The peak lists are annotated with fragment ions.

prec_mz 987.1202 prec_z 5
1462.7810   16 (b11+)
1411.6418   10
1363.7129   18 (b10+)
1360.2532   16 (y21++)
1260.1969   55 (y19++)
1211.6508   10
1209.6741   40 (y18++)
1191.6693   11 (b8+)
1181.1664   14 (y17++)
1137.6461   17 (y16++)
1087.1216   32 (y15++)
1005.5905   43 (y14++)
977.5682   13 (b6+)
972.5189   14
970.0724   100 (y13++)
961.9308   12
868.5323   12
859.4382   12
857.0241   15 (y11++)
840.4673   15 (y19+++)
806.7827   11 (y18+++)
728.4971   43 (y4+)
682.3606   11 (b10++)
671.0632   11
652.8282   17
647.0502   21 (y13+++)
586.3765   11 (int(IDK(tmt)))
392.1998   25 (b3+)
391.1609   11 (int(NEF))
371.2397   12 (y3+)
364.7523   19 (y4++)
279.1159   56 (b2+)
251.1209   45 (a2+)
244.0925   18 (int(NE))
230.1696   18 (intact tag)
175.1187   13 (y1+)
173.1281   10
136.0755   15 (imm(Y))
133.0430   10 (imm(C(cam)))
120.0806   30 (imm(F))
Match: MFIIDK(tmt)VDGDVC(cam)SLNEFSITGSTYAPEGEVLK(tmt)NDK(tmt)PVR
Match probability: 0.90
PTMs: a TMT 6/10/11-plex tag on K6, carbamidomethylation on C12, a TMT 6/10/11-plex tag on K32 and a TMT 6/10/11-plex tag on K35 | Formula: C210[13C]12H355N50[15N]3O68S2 | Source protein: Sarcoplasmic/endoplasmic reticulum calcium ATPase 1 (Atp2a1, Q8R429) | Species: Mus musculus | Neutral mass: 4930.565 Da

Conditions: The sample is from Mus musculus. Tissue-resolved proteome and N-glycoproteome atlas of adult male and female C57BL/6N mice across many tissues. Each tissue was analysed as a TMT 11-plex set of five males and five females plus a pooled reference. Conditions of this sample: strain: C57BL/6N; sex: male and female mixed in TMT set. enzyme=trypsin. Instrument: Orbitrap Exploris 240 (fragmentation by HCD).